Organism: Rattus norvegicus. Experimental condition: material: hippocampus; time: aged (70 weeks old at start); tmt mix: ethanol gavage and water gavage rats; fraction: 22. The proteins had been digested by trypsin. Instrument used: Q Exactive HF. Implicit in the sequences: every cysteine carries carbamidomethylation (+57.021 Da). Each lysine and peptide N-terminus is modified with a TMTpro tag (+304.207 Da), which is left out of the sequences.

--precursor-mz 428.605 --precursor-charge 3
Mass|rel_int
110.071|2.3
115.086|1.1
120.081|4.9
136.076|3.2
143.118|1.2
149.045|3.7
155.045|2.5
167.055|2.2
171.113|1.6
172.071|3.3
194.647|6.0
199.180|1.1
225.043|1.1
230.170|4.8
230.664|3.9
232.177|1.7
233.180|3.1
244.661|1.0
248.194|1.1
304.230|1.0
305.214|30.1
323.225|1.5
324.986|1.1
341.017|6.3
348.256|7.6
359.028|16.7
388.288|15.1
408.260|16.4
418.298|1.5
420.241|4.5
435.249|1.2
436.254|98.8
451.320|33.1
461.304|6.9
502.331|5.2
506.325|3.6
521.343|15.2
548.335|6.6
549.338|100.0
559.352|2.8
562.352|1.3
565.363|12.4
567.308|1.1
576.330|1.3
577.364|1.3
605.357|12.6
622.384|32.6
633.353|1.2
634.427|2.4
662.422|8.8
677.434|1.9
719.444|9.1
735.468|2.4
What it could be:
* LFGPGGK	fairly confident
Modified residues: only the fixed ones
Chemical formula: C48[13C]14H100N10[15N]4O14
Theoretical neutral mass: 1282.7895 Da
Intensity explained: 27%
From protein: DnaJ homolog subfamily C member 7 (Dnajc7, A0A0G2K435)
Residues: 79-85
Taxon: Rattus norvegicus
Measured neutral mass: 1282.793 Da
Order not fixed by the main ion series: none
Peaks accounted for: 120.081 -> F immonium, 305.214 -> tag ion, 418.298 -> b1, 451.320 -> y1, 548.335 -> y3-NH3, 565.363 -> b2, 622.384 -> b3, 662.422 -> y4, 719.444 -> b4